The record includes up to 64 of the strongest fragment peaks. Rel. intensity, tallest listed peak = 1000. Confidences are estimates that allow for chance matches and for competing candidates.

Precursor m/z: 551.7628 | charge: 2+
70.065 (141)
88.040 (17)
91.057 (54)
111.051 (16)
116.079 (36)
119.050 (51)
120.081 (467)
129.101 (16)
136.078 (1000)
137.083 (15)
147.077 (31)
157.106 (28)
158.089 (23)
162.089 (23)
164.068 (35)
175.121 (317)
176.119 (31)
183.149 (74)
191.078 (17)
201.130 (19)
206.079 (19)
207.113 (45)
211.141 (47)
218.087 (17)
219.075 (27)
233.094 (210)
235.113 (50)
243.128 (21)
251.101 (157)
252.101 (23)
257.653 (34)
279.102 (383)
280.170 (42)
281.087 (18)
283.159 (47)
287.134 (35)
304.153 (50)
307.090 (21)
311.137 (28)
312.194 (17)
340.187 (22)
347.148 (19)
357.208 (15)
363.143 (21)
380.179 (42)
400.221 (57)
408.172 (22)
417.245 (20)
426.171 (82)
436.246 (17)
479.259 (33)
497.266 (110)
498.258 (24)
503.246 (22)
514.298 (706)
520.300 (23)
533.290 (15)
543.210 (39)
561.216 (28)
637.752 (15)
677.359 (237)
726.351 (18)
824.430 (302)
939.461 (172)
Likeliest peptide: YDFYPLER 99%
Intensity explained: 79%
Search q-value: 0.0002
Neutral mass: 1101.511 Da
Cleavage: one end was not made by the enzyme
Peak annotations: 70.065 = P immonium, 88.040 = D immonium, 120.081 = F immonium, 136.078 = Y immonium, 137.083 = Y immonium 13C, 157.106 = y1-H2O, 158.089 = y1-NH3, 175.121 = y1, 183.149 = internal-PL-CO, 211.141 = internal-PL, 251.101 = a2, 252.101 = a2 13C, 257.653 = y4++, 279.102 = b2, 287.134 = y2-NH3, 304.153 = y2, 311.137 = internal-FY, 340.187 = internal-PLE, 400.221 = y3-NH3, 417.245 = y3, 426.171 = b3, 497.266 = y4-NH3, 503.246 = internal-YPLE, 514.298 = y4, 677.359 = y5, 824.430 = y6, 939.461 = y7

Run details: Material from Apis mellifera was analysed. Semen from mature males pooled, sperm pelleted by repeated centrifugation in Hayes solution; trypsin digestion; MudPIT: strong cation exchange then C18 reverse-phase HPLC on Agilent QTOF; 2D PAGE spots on C18 with Agilent ion trap. Sample details: material: sperm; time: adult male, 2-3 weeks after emergence; method: MudPIT, strong cation exchange then C18, Agilent QTOF. Proteolysis: trypsin.